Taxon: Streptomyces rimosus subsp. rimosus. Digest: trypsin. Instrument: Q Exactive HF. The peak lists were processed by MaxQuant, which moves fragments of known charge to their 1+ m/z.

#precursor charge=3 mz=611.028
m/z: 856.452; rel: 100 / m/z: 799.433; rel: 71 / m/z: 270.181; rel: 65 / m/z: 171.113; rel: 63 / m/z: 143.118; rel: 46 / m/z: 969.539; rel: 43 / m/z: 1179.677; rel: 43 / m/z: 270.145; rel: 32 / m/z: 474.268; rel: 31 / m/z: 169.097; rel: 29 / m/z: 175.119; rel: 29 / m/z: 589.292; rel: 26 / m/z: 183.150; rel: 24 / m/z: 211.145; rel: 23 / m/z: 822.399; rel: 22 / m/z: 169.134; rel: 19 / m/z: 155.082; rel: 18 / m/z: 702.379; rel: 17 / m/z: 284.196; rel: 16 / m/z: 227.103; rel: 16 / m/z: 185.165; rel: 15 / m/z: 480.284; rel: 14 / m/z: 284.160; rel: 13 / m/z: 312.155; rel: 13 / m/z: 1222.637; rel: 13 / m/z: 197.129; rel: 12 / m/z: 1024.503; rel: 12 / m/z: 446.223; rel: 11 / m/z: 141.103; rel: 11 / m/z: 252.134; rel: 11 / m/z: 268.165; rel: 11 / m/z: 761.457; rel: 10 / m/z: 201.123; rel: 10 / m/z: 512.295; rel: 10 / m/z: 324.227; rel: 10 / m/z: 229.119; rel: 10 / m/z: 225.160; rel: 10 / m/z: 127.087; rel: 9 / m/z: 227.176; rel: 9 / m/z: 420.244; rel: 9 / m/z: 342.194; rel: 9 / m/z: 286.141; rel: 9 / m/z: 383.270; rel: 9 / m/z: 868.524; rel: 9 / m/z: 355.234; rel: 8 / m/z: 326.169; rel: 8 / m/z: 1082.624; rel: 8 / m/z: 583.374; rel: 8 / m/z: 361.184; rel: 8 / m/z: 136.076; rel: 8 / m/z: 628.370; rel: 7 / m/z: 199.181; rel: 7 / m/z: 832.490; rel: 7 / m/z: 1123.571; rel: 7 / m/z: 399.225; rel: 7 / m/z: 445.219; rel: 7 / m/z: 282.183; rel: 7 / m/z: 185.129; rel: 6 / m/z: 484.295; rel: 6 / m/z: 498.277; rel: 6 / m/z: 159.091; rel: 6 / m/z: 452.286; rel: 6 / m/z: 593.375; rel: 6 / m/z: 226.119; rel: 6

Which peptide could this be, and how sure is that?
AVVIPATPLLGPLDLADR (confident, 99%)

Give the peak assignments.
175.119	y1
361.184	y3
474.268	y4
589.292	y5
702.379	y6
799.433	y7
856.452	y8
969.539	y9
1082.624	y10
1179.677	y11
171.113	b2
270.181	b3
383.270	b4
143.118	a2
127.087	int GP-CO
141.103	int PA-CO
155.082	int GP
169.097	int PA
183.150	int IP-CO
185.129	int LA
199.181	int LL-CO
201.123	int LD-CO
211.145	int IP
227.176	int LL
229.119	int LD
252.134	int PAT-H2O
268.165	int LGP
270.145	int PAT
282.183	int IPA
284.196	int LLG
324.227	int PLL
326.169	int PLD
480.284	int PATPL

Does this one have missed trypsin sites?
No, none.

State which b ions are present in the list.
b2, b3 and b4.